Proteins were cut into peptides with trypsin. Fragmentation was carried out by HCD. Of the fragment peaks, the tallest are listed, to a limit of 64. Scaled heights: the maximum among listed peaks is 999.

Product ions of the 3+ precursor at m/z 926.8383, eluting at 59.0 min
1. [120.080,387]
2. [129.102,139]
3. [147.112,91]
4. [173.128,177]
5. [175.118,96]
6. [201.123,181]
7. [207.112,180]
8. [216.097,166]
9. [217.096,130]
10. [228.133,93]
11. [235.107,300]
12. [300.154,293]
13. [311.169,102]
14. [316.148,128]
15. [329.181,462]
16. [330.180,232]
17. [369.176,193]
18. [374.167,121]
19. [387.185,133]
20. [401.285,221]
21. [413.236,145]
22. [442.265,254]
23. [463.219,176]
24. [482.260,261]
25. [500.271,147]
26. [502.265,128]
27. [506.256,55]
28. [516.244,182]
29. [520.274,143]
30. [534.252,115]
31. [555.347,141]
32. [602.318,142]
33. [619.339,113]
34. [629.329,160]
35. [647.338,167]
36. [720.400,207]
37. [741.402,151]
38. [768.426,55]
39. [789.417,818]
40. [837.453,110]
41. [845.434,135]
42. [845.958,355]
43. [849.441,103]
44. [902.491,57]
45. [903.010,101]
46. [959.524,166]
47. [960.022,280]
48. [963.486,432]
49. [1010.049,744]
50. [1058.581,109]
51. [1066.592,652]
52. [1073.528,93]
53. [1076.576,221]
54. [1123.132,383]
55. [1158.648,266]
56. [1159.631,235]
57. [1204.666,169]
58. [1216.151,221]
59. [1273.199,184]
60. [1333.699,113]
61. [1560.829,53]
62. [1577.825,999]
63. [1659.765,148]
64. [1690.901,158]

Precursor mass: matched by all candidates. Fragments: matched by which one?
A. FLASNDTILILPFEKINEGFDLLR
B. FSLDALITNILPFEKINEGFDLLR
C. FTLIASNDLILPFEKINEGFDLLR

The answer is B, FSLDALITNILPFEKINEGFDLLR. Matched ions (b and y): 14 for A, 24 for B and 14 for C.

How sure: 0.99
Explained peaks:
mz,ion
175.118,y1
401.285,y3
720.400,y6
849.441,y7
963.486,y8
1076.576,y9
1204.666,y10
1333.699,y11
1577.825,y13
789.417,y13++
1690.901,y14
845.958,y14++
902.491,y15++
959.524,y16++
1010.049,y17++
1066.592,y18++
1123.132,y19++
1158.648,y20++
1216.151,y21++
235.107,b2
463.219,b4
534.252,b5
647.338,b6
1058.581,b19++
837.453,y14-NH3++
217.096,b2-H2O
330.180,b3-H2O
516.244,b5-H2O
629.329,b6-H2O
207.112,a2
506.256,a5
619.339,a6
173.128,int(SL-CO)
201.123,int(SL)
216.097,int(TN)
228.133,int(NI)
300.154,int(LDA)
311.169,int(ITN-H2O)
316.148,int(SLD)
329.181,int(ITN)
374.167,int(PFE)
387.185,int(SLDA)
413.236,int(LDAL)
442.265,int(LITN)
502.265,int(PFEK)
120.080,immonium F
960.022,y16++ M+1